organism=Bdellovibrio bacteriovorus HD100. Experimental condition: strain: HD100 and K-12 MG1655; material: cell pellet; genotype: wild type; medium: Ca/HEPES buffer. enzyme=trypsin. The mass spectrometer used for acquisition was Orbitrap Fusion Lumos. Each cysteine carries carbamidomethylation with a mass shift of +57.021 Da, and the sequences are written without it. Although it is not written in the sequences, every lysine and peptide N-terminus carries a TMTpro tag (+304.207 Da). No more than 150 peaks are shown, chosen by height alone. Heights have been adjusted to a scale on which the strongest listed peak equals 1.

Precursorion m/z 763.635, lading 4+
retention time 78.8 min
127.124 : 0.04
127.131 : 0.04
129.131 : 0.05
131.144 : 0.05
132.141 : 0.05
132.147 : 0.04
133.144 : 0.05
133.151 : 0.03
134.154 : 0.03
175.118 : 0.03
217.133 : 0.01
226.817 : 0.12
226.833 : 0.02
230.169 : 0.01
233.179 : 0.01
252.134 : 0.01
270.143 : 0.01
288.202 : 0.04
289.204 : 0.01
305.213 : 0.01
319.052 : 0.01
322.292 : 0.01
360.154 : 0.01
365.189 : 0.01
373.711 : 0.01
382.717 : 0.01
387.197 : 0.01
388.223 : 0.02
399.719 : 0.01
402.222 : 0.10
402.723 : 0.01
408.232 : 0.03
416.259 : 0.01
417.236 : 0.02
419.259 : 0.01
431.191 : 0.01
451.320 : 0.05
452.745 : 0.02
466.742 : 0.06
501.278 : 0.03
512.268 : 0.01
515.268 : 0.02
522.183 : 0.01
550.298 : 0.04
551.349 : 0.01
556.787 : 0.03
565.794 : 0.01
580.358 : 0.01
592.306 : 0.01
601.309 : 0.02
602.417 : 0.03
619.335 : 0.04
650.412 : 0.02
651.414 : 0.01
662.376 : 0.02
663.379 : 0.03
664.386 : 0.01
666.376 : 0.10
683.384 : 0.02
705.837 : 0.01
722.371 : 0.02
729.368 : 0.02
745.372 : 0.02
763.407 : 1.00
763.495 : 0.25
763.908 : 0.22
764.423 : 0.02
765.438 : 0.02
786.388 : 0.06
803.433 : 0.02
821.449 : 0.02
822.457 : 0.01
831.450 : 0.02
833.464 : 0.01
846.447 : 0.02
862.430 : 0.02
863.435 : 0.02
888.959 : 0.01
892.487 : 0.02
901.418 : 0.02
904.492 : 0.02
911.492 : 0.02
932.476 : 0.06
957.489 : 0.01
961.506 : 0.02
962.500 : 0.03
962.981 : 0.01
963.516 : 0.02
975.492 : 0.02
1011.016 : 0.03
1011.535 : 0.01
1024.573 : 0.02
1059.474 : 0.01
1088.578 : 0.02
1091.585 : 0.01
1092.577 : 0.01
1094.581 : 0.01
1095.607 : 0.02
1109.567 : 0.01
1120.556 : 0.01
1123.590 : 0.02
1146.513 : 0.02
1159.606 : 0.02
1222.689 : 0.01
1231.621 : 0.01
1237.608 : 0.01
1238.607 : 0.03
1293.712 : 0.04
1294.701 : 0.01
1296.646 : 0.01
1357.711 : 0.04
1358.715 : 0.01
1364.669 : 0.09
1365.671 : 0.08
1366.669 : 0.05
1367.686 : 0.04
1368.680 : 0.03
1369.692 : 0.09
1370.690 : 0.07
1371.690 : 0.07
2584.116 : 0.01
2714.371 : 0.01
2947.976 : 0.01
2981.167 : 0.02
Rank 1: NMITGAAQM[+15.9949]DGAILVVSSADGPMPQTR
Confidence in the match: 99%
Mods: oxidation on M9; Calculated monoisotopic mass: 3050.5160 Da; Protein's organism: Bdellovibrio bacteriovorus
Identified fragments: 127.124 [reporter ion]; 127.131 [reporter ion]; 129.131 [reporter ion]; 131.144 [reporter ion]; 132.141 [reporter ion]; 132.147 [reporter ion]; 133.144 [reporter ion]; 133.151 [reporter ion]; 134.154 [reporter ion]; 175.118 [y1]; 305.213 [intact tag]; 365.189 [y6++]; 387.197 [y3-NH3]; 419.259 [b1]; 501.278 [y4]; 550.298 [b2]; 663.379 [b3]; 664.386 [b3 isotope]; 729.368 [y6]; 786.388 [y7]; 803.433 [b5-H2O]; 821.449 [b5]; 822.457 [b5 isotope]; 892.487 [b6]; 901.418 [y8]; 963.516 [b7]; 1059.474 [y10]; 1091.585 [b8]; 1146.513 [y11]; 1238.607 [b9]
Probable co-eluting peptide: VFDHEPTALEVAM[+15.9949]SIGPR [z=3] - 551.349 [b2]; 666.376 [b3]; 846.447 [y8]; 932.476 [b5]; 975.492 [y9]; 1088.578 [y10]; 1159.606 [y11]; 1357.711 [y13]